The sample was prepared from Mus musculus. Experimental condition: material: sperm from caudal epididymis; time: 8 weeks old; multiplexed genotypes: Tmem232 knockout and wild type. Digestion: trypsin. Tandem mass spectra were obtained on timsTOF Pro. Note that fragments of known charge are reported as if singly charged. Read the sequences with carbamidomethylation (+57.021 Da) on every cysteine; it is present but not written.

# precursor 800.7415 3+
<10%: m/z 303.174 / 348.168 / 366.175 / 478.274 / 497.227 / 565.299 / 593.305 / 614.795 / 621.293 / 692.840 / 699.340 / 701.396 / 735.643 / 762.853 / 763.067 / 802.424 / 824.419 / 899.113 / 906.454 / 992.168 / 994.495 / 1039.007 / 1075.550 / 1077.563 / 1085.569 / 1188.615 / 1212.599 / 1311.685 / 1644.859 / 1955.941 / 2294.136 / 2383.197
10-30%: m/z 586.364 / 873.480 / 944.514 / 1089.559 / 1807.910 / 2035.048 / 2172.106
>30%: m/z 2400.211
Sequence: DIHNIYGLYVHMATADGLIQR (99%)
Precursor error: -1.2 ppm; Explained intensity: 72%; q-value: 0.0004; Protein match: Neutral alpha-glucosidase AB (Ganab, Q8BHN3); Position in protein: 570-590; Precursor neutral mass: 2399.203 Da
Peak identities:
303.174: y2
348.168: b3-H2O
366.175: b3
478.274: IHNI internal
586.364: y5
593.305: b5
701.396: y6
873.480: y8
944.514: y9
1075.550: y10
1077.563: y19-H2O++
1188.615: b10
1212.599: y11
1311.685: y12
1644.859: y15
1807.910: y16
2035.048: y18
2172.106: y19
2400.211: precursor